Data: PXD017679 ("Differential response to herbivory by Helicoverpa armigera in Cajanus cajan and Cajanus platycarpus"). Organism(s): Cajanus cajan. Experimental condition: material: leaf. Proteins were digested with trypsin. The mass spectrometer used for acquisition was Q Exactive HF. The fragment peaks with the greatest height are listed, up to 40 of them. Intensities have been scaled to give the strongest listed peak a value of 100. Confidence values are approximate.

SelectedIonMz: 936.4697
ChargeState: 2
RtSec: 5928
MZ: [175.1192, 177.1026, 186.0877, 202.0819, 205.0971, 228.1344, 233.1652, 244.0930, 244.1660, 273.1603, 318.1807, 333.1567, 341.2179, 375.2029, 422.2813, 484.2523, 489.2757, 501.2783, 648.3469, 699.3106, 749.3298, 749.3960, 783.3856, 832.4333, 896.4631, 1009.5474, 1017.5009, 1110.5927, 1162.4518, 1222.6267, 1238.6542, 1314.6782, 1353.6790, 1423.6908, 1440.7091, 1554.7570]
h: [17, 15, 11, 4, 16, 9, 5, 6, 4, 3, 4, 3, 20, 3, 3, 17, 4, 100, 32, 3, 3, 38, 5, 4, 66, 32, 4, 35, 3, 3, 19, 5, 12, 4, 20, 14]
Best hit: GFLNSDQTLFTFPQTR, probability 0.99
Modifications: none
Molecular formula: C85H126N22O26
Monoisotopic mass: 1870.9214 Da
Precursor mass error: +1.9 ppm
Backbone bonds with an ion: 12 of 15
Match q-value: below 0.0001
Protein match: Peroxidase (KK1_034823, A0A151RML6)
Organism: Cajanus cajan
Precursor neutral mass: 1870.925 Da
Order not shown by the fragments: G1-F2, P13-T15
Matched peaks:
y1 175.12
y4 501.28
y5 648.35
y6 749.40
y7 896.46
y8 1009.55
y9 1110.59
y10 1238.65
y11 1353.68
y12 1440.71
y13 1554.76
b2 205.10
b3 318.18
y4-NH3 484.25
y12-NH3 1423.69
a2 177.10
int(NS) 202.08
int(LN) 228.13
int(DQ) 244.09
int(FLN) 375.20